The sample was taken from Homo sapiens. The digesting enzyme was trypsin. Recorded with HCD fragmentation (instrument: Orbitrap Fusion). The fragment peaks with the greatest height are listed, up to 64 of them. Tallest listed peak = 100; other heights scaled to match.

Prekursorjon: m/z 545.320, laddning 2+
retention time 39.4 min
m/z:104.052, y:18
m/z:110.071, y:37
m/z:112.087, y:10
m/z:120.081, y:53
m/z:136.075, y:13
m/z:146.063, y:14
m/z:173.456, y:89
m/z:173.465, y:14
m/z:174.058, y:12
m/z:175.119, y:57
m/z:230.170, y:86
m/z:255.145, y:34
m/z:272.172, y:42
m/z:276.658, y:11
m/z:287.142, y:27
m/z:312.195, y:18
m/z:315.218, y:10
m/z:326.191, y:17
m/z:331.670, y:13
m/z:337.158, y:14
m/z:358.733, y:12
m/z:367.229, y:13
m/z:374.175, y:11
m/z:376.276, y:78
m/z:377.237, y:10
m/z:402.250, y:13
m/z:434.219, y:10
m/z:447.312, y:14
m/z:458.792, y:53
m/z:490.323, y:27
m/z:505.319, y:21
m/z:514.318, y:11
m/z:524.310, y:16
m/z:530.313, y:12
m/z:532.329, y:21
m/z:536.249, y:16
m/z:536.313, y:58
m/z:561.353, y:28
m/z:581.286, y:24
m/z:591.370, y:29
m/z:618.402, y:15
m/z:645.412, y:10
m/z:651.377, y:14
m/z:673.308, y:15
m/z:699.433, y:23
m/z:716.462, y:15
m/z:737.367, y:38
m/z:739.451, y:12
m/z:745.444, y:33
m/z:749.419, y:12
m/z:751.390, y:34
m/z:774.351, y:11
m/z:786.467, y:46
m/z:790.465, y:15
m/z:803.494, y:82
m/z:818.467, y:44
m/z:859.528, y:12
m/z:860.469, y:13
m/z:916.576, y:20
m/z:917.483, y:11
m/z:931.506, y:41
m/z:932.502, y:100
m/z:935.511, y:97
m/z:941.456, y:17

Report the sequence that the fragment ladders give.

Precursor m/z = 545.320, charge = 2+, neutral mass = 1088.625 Da.

Take water plus a proton (19.018) as the start and read the y series from the C-terminus:
y1 175.119: +156.101 = R
y2 272.172: +97.053 = P
y4 716.462: +444.290 = possibly K(+229.16) + S (order not shown)
y5 803.494: +87.032 = S
y6 916.576: +113.082 = L/I
From the last y ion to the whole peptide (MH+): 173.06 = M with the terminal +42.01

The b-ion series, read from the N-terminus, with a start of 1.007 (one proton):
b1 174.058: +173.051 = M with the terminal +42.01
b2 287.142: +113.084 = L/I
b3 374.175: +87.033 = S
b5 818.467: +444.292 = possibly K(+229.16) + S (order not shown)
(MH+ - H2O) less the final b ion: 253.16 = possibly P + R (order not shown)

So far the sequence reads [Acetyl]-MLS[444.292 Da]PR, with masses in place of the unread parts. Read L as L or I.

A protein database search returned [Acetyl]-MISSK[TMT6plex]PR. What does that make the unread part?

The gap of 444.292 is SK[TMT6plex], calculated 444.290.
Peptide mass: 1088.622 Da (calculated).

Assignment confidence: firm
Labelled peaks:
Imm-M	104.052
Imm-R-NH3	112.087
a1	146.063
b1	174.058
y1	175.119
whole tag	230.170
y2-NH3	255.145
y2	272.172
b2	287.142
y4++	358.733
b3	374.175
y5++	402.250
y6++	458.792
SSK[TMT6plex]-H2O internal	514.318
SSK[TMT6plex] internal	532.329
precursor-H2O++	536.313
ISSK[TMT6plex] internal	645.412
y4-NH3	699.433
y4	716.462
y5-NH3	786.467
a5	790.465
y5	803.494
b5	818.467
y6	916.576